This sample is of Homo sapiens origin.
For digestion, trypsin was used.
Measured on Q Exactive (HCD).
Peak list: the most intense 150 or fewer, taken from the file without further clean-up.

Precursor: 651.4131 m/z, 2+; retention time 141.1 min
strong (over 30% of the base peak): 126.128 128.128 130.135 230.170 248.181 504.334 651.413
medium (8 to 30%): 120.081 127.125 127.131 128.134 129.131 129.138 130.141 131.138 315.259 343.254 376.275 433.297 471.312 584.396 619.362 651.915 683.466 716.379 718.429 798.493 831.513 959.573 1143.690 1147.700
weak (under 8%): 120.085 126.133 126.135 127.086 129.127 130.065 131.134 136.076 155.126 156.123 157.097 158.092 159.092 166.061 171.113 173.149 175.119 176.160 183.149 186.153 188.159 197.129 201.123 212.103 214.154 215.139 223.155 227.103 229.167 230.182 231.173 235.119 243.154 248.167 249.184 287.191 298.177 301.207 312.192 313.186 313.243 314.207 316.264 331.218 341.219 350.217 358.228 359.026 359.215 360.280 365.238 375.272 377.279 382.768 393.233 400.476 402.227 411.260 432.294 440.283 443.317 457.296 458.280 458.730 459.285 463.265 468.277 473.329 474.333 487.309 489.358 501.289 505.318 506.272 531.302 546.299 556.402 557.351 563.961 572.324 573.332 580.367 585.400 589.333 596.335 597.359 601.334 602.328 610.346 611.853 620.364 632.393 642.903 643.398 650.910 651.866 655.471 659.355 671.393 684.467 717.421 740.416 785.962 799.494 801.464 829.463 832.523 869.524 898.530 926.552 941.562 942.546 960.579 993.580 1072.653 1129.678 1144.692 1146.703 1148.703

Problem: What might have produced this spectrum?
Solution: [TMT6plex]-LQLVDAGK[TMT6plex], secure

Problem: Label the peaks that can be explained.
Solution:
376.275,y1
433.297,y2
504.334,y3
619.362,y4
718.429,y5
831.513,y6
959.573,y7
343.254,b1
471.312,b2
584.396,b3
683.466,b4
798.493,b5
869.524,b6
926.552,b7
487.309,y3-17
941.562,y7-18
942.546,y7-17
315.259,a1
443.317,a2
556.402,a3
655.471,a4
642.903,p-17^2+
651.413,p^2+
341.219,int. QLV
230.170,cleaved tag
126.128,reporter
126.133,reporter
126.135,reporter
127.125,reporter
127.131,reporter
128.128,reporter
128.134,reporter
129.127,reporter
129.131,reporter
129.138,reporter
130.135,reporter
130.141,reporter
131.134,reporter
131.138,reporter
231.173,cleaved tag isotope
316.264,a1 isotope
377.279,y1 isotope
585.400,b3 isotope
620.364,y4 isotope
651.915,p^2+ isotope
684.467,b4 isotope
799.494,b5 isotope
832.523,y6 isotope
960.579,y7 isotope

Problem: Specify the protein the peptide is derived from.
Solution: Leucine-rich PPR motif-containing protein, mitochondrial (LRPPRC, P42704), residues 1259 to 1266.